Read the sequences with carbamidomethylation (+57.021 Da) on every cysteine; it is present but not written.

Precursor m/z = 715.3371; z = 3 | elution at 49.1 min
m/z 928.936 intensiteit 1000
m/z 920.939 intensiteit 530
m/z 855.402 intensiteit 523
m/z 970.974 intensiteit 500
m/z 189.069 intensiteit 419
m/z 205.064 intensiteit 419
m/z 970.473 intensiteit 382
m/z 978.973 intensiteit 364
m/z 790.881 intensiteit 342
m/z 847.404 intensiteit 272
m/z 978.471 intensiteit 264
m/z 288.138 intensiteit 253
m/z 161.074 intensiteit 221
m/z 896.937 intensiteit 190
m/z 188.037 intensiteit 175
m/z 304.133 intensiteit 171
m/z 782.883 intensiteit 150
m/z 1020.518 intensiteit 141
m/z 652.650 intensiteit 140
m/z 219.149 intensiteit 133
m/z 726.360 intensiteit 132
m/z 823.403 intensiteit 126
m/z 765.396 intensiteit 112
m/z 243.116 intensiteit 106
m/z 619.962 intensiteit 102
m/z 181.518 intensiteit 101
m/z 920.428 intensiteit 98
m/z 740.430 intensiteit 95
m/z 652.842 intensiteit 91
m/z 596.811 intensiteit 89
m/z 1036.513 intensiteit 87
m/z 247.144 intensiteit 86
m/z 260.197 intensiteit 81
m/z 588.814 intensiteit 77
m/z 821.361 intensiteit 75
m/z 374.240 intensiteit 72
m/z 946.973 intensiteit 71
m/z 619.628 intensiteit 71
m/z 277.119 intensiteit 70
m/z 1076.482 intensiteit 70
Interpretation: GMVFEEM[Oxidation]QRPGTPMYNIK, moderate; or GM[Oxidation]VFEEMQRPGTPMYNIK, very weak
Protein match: Elongation factor Tu, chloroplastic (CHLRE_12g516200v5, A8JHX9)
Peak identities, assuming the first: 928.936 -> y15^2; 855.402 -> y14^2; 189.069 -> b2; 978.973 -> y16^2+i; 790.881 -> y13^2; 978.471 -> y16^2; 288.138 -> b3; 161.074 -> a2; 896.937 -> y15-64^2; 1020.518 -> y9; 652.650 -> y16^3; 219.149 -> int. VF-28; 726.360 -> y12^2; 823.403 -> y14-64^2; 765.396 -> y6; 619.962 -> y15^3+i; 920.428 -> y15-17^2; 652.842 -> y11^2; 247.144 -> int. VF; 260.197 -> y2; 588.814 -> y10^2; 374.240 -> y3; 619.628 -> y15^3; 277.119 -> int. FE

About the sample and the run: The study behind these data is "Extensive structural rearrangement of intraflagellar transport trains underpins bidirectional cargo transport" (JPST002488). Organism(s): Chlamydomonas reinhardtii. Recorded for this sample: strain: CC-4422 (dhc1b-3, mt+); genotype: dhc1b-3 temperature-sensitive dynein-2 heavy chain mutant; material: cilia; treatment: 34 °C for 10 hours, in situ DSSO cross-linking; medium: Tris-acetate-phosphate (TAP); extract: DSSO cross-linked peptides, size exclusion chromatography fraction; fraction: SEC C4. The enzyme used for digestion was trypsin. The peptides were measured on Orbitrap Eclipse.